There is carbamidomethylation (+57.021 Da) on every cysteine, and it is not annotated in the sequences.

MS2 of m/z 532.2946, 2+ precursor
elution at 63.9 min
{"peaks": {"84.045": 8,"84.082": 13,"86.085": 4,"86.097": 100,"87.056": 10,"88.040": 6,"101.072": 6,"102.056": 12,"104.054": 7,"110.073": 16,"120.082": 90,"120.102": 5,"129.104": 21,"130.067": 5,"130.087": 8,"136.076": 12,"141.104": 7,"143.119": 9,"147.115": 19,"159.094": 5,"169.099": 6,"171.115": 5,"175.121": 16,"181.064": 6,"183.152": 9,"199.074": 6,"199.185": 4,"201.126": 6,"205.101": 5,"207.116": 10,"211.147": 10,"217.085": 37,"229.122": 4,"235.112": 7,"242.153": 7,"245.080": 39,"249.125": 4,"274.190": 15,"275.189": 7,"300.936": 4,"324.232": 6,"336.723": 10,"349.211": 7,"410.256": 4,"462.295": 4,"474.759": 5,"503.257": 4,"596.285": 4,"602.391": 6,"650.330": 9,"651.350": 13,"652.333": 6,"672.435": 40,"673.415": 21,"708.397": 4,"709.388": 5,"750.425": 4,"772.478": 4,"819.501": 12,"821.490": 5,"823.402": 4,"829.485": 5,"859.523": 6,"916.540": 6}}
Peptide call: DEFPLLTTK (prob. 99%)
Modifications: none
Molecular formula: C49H78N10O16
Calculated mass: 1062.5597 Da
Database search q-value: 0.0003
Protein's organism: Homo sapiens
Observed mass: 1062.575 Da
Labelled peaks: {"147.115": "y1", "349.211": "y3", "462.295": "y4", "672.435": "y6", "336.723": "y6++", "819.501": "y7", "410.256": "y7++", "245.080": "b2", "129.104": "y1-H2O", "130.087": "y1-NH3", "88.040": "a1", "217.085": "a2", "183.152": "internal-PL-CO", "211.147": "internal-PL", "324.232": "internal-PLL", "84.045": "immonium E-H2O", "84.082": "immonium K-NH3", "86.097": "immonium L/I", "102.056": "immonium E", "120.082": "immonium F"}

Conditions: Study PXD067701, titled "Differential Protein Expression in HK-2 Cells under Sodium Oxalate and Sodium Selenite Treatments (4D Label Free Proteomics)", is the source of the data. The sample was obtained from Homo sapiens. Sample details: strain: HK-2; material: cells. Proteins were digested with trypsin. The peptide ions were fragmented by HCD; the mass spectrometer was Q Exactive.